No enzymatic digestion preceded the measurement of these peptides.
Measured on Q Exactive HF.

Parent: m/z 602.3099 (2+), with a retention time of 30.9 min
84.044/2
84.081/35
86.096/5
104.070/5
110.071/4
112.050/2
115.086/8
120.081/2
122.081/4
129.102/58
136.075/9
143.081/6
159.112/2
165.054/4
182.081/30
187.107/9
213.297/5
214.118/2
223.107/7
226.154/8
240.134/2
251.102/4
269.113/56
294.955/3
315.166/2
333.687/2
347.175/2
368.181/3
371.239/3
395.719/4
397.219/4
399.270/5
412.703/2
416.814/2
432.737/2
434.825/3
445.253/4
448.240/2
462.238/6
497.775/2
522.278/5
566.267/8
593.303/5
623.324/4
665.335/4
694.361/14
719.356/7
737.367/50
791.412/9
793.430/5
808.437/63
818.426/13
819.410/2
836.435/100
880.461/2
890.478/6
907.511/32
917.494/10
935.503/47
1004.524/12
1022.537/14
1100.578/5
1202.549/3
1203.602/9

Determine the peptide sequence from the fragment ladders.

The neutral mass is 1202.605 Da for the 2+ precursor at m/z 602.3099.

y series | from C-terminus | start H2O + H+ (19.018):
y1 182.081: +163.063 = Y
y2 269.113: +87.032 = S
y3 368.181: +99.068 = V
What is left from the last y ion to MH+: 835.43 = a stretch of undetermined residues

b ions, from the N-terminus, starting at a proton (1.007):
b2 143.081: +142.074 = tentatively A + A
b(n) 522.278: +379.197 = a stretch of undetermined residues
b(n) 623.324: +101.046 = T
b(n) 737.367: +114.043 = N
b(n) 836.435: +99.068 = V
b(n) 935.503: +99.068 = V
b(n) 1022.537: +87.034 = S
Subtract the last b ion from the whole peptide (MH+, less water): 163.06 = Y

What the steps support is <142.074><379.197>TNVVSY; they leave the rest open.

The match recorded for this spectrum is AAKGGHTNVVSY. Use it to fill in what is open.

The gap of 142.074 is AA, calculated 142.074.
The gap of 379.197 is KGGH, calculated 379.197.
Whole peptide: calculated 1202.604 Da, measured 1202.605.

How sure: 0.99
Peak annotations: 84.081 K-NH3 immonium; 110.071 H immonium; 115.086 a2; 136.075 Y immonium; 143.081 b2; 159.112 int(VS-CO); 182.081 y1; 187.107 int(VS); 214.118 int(NV); 251.102 y2-H2O; 269.113 y2; 315.166 int(TNV); 368.181 y3; 522.278 b6; 593.303 precursor-H2O^2+; 623.324 b7; 719.356 b8-H2O; 737.367 b8; 808.437 a9; 818.426 b9-H2O; 836.435 b9; 907.511 a10; 917.494 b10-H2O; 935.503 b10; 1004.524 b11-H2O; 1022.537 b11; 1203.602 precursor